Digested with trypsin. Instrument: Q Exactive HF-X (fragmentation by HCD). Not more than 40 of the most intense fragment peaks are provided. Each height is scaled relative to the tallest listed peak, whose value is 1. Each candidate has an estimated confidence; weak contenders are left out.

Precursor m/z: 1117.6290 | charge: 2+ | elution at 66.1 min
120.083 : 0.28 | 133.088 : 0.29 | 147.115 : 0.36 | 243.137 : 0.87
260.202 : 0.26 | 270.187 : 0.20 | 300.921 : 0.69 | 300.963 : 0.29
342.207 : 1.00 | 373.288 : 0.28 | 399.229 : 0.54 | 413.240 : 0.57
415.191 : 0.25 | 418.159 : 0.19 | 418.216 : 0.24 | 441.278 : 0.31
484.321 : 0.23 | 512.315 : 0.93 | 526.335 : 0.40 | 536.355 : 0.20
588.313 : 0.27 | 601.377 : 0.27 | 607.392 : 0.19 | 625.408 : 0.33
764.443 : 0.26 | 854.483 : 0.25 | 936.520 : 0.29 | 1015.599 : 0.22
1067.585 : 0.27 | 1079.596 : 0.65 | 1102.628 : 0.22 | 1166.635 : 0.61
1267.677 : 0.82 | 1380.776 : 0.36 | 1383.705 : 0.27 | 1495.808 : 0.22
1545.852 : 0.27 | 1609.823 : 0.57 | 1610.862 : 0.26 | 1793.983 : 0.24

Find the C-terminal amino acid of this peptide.
That is lysine (K).

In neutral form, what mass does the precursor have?
2233.243 Da, the result of (m/z minus 1.00728) times 2.

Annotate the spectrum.
m/z 147.115: y1
m/z 243.137: b2
m/z 260.202: y2
m/z 270.187: internal-VVA
m/z 342.207: b3
m/z 373.288: y3
m/z 399.229: internal-EVVA
m/z 441.278: b4
m/z 484.321: a5
m/z 512.315: b5
m/z 536.355: y4
m/z 607.392: y5
m/z 625.408: b6
m/z 854.483: b8
m/z 1015.599: y9-64
m/z 1079.596: y9
m/z 1102.628: y10-64
m/z 1166.635: y10
m/z 1267.677: y11
m/z 1380.776: y12
m/z 1495.808: y13
m/z 1609.823: y14
m/z 1793.983: y16

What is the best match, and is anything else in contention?
#1 IEVVAINDLTSPDM(ox)LAYLLK	90%